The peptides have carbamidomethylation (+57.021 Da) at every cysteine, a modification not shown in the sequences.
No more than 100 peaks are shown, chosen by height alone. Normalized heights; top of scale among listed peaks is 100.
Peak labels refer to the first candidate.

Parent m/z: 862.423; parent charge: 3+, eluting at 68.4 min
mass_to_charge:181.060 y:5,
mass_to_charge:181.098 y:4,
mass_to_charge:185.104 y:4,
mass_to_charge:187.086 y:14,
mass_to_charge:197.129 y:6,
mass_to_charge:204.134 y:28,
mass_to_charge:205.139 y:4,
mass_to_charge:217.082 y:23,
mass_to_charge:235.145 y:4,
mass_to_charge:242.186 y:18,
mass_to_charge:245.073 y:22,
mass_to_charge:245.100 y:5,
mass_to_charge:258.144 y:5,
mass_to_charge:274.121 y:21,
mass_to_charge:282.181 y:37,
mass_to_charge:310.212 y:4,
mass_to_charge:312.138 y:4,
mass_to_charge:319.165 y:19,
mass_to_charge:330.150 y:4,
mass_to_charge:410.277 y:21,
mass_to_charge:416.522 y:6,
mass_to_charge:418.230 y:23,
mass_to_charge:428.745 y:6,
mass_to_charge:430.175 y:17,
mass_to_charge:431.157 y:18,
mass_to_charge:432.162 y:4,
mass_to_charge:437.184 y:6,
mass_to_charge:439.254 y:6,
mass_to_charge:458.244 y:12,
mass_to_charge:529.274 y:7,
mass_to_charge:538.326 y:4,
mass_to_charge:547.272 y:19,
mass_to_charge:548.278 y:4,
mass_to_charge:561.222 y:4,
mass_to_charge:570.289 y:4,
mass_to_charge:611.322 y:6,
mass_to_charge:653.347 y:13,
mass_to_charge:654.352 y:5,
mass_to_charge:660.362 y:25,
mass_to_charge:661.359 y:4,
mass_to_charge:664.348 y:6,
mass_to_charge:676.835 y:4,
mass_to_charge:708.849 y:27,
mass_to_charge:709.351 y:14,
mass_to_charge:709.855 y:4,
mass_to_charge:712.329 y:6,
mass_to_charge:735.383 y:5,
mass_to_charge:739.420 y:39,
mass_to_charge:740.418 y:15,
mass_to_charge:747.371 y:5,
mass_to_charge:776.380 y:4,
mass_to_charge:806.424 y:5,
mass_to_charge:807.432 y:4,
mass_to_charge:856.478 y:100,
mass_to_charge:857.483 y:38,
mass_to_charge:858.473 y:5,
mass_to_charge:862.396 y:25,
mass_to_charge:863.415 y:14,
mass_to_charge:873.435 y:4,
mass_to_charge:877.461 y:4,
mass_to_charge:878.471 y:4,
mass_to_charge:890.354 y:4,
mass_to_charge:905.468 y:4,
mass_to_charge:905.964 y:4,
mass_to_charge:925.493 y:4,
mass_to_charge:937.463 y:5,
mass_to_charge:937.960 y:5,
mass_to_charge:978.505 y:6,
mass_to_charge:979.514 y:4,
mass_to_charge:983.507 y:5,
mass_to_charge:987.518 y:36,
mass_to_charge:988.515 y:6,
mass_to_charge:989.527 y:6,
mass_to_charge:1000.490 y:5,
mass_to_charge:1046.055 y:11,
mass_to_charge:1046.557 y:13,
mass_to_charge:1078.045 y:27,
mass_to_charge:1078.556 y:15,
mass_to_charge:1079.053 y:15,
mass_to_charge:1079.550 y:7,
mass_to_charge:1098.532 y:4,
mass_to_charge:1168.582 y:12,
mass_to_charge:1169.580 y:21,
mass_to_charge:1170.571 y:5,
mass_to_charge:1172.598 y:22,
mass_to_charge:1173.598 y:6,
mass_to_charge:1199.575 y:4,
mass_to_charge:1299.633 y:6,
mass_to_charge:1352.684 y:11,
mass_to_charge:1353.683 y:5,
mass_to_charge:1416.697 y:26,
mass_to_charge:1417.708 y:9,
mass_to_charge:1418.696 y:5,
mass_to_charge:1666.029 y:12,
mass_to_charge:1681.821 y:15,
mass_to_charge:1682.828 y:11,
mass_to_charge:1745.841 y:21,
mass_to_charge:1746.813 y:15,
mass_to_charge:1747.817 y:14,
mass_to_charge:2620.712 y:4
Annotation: 204.13 = y2+, 319.17 = y3+, 418.23 = y4+, 547.27 = y5+, 660.36 = y6+, 856.48 = y8+, 428.75 = y8++, 987.52 = y9+, 1172.60 = y11+, 1416.70 = y13+, 708.85 = y13++, 1745.84 = y16+, 1078.05 = y20++, 245.07 = b2+, 431.16 = b3+, 712.33 = b6+, 937.46 = b8+, 1169.58 = b10+, 1098.53 = y10-NH3+, 1352.68 = y13-CH4SO+, 1681.82 = y16-CH4SO+, 1046.06 = y20-CH4SO++, 217.08 = a2+, 197.13 = PV internal, 242.19 = LK internal, 282.18 = PAL internal, 310.21 = PVL internal, 312.14 = PTM-H2O internal, 330.15 = PTM internal, 410.28 = PALK internal, 430.18 = PM[+15.9949]GQ internal, 439.25 = PVLE internal, 458.24 = KPTM internal, 538.33 = PVLEV internal, 653.35 = PVLEVD internal, 205.14 = y2+ iso1, 432.16 = b3+ iso1, 548.28 = y5+ iso1, 654.35 = PVLEVD internal iso1, 709.35 = y13++ iso1, 709.86 = y13++ iso2, 857.48 = y8+ iso1, 988.52 = y9+ iso1, 989.53 = y9+ iso2, 1046.56 = y20-CH4SO++ iso1, 1173.60 = y11+ iso1, 1353.68 = y13-CH4SO+ iso1, 1417.71 = y13+ iso1, 1682.83 = y16-CH4SO+ iso1
Peptide: DEWPALKPTMPM[+15.9949]GQMPVLEVDGK
Assignment confidence: 99%
Modifications: oxidation on M12 | Calculated monoisotopic mass: 2584.2376 Da | Matched intensity: 67% | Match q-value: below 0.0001 | Observed mass: 2584.247 Da

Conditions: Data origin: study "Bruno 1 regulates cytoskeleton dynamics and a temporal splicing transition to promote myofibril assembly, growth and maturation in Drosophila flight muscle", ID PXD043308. The sample originates from Drosophila melanogaster. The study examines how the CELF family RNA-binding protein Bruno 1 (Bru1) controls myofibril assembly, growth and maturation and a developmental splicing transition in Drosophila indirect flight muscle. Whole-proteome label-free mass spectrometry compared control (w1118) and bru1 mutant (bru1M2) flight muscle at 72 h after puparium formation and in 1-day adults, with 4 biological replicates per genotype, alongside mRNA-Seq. Sample conditions: material: flight muscle. The peptides come from proteins digested with trypsin. Measured on Q Exactive HF (HCD).